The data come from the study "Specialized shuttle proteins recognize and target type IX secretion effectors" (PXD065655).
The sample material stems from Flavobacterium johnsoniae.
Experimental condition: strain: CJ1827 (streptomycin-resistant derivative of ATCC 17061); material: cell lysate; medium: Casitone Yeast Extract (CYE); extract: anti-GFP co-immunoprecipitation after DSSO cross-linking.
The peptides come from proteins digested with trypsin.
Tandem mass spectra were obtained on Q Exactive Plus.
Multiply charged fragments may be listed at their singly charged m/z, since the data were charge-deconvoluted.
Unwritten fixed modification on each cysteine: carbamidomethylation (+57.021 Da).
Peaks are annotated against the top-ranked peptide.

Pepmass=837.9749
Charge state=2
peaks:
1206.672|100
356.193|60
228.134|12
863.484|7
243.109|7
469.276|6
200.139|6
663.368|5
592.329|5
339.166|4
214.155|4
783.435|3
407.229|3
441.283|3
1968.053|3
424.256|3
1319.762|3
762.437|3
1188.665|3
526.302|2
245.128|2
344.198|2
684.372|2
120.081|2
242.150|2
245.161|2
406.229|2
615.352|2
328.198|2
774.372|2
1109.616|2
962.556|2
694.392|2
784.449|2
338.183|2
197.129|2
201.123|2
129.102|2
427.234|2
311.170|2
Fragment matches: y4 at 406.229, y6 at 592.329, y7 at 663.368, y8 at 762.437, y9 at 863.484, y10 at 962.556, y11 at 1109.616, y12 at 1206.672, y13 at 1319.762, b2 at 228.134, b3 at 356.193, b4 at 469.276, y1-H2O at 129.102, y12-H2O at 1188.665, b3-H2O at 338.183, b3-NH3 at 339.166, a2 at 200.139, a3 at 328.198, a4 at 441.283, internal VT at 201.123, internal QI-CO at 214.155, internal QI at 242.150, internal NQ at 243.109, internal PF at 245.128, internal PFV at 344.198, internal PFVTVA at 615.352, imm. F at 120.081
Top hit: INQIPFVTVASVTTGK, probability 99%
PTMs: none | Precursor error: +0.0 ppm | Bond coverage: 10 of 15 | Protein: Transcriptional regulator (BKM63_18305, A0A1B2U4Y1) | Protein positions: 89-104 | Protein's organism: Flavobacterium johnsoniae | Order taken from the database: I1-N2, S11-V12, T13-K16